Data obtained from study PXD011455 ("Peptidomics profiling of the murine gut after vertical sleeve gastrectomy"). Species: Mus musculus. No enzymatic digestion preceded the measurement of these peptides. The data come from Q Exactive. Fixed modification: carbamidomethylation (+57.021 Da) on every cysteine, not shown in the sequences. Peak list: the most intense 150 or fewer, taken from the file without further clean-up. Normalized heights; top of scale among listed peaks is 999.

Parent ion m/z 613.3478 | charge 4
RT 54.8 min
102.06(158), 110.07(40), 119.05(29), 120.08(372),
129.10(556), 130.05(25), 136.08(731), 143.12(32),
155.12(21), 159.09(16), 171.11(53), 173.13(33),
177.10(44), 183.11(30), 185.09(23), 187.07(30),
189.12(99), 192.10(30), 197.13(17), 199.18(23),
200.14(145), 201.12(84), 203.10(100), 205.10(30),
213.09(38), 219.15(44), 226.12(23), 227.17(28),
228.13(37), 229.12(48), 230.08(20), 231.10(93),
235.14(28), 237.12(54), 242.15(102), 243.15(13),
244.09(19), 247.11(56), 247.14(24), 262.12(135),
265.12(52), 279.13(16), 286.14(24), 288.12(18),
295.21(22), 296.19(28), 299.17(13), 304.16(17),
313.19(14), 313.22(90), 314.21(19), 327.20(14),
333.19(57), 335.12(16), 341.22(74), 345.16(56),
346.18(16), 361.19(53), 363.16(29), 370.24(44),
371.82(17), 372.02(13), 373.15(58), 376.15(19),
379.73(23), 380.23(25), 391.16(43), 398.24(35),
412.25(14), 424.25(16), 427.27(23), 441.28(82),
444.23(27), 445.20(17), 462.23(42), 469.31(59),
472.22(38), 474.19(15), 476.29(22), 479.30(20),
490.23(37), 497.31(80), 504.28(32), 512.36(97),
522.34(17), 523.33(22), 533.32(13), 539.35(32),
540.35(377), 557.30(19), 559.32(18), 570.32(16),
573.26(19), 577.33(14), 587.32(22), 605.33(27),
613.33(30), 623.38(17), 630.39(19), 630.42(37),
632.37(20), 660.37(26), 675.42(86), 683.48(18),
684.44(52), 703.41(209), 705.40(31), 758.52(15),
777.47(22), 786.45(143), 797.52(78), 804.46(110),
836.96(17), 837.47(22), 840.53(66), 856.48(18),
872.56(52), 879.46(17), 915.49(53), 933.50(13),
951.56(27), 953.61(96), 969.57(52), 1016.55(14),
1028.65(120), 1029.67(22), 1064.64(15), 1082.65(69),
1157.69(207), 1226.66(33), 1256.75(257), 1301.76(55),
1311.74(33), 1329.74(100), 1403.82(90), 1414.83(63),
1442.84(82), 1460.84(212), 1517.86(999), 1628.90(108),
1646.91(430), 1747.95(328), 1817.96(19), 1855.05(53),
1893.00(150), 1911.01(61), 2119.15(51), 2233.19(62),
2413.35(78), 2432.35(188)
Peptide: AKLGAVYTEGGFVEGVNKKLSLLG
Confidence in the match: confident, 99%
Calculated monoisotopic mass: 2449.3581 Da; Precursor error: +1.6 ppm; Share of listed intensity explained: 70%; Bond coverage: 16 of 23; Protein: Bile salt-activated lipase (Cel, Q64285); Protein positions: 21-44; Organism: Mus musculus; Order taken from the database: A1-K2, G15-V16, N17-K18, K19-L22, L23-G24
Assigned peaks: 1517.86 = y15 | 136.08 = imm Y | 1646.91 = y16 | 540.35 = b6 | 120.08 = imm F | 1747.95 = y17 | 1256.75 = y12 | 1460.84 = y14 | 703.41 = b7 | 1157.69 = y11 | 102.06 = imm E | 1893.00 = y18-H2O | 200.14 = b2 | 786.45 = b8-H2O | 262.12 = int. GGF | 1028.65 = y10 | 804.46 = b8 | 1628.90 = y16-H2O | 242.15 = int. LGA | 203.10 = int. TE-CO | 189.12 = y2 | 512.36 = a6 | 953.61 = y9-H2O | 231.10 = int. TE | 1403.82 = y13 | 313.22 = b3 | 675.42 = a7 | 201.12 = int. LS | 1442.84 = y14-H2O | 441.28 = b5 | 341.22 = int. LGAV | 2233.19 = y22-H2O | 1911.01 = y18 | 247.11 = int. YT-H2O | 237.12 = int. YT-CO | 915.49 = b9-H2O | 361.19 = int. GGFV | 171.11 = y2-H2O | 265.12 = int. YT | 872.56 = y8 | 229.12 = int. VE | 370.24 = b4 | 219.15 = int. FV-CO | 177.10 = int. GF-CO | 391.16 = int. EGGF | 213.09 = int. TE-H2O | 228.13 = int. GAV | 630.42 = y6 | 173.13 = int. LS-CO | 187.07 = int. EG | 183.11 = b2-NH3 | 205.10 = int. GF | 227.17 = int. LL | 296.19 = b3-NH3 | 286.14 = int. VEG | 247.14 = int. FV | 199.18 = int. LL-CO | 295.21 = b3-H2O | 244.09 = int. EGG | 314.21 = int. LSL | 288.12 = int. TEG | 304.16 = int. GFV | 522.34 = b6-H2O | 243.15 = int. NK | 933.50 = b9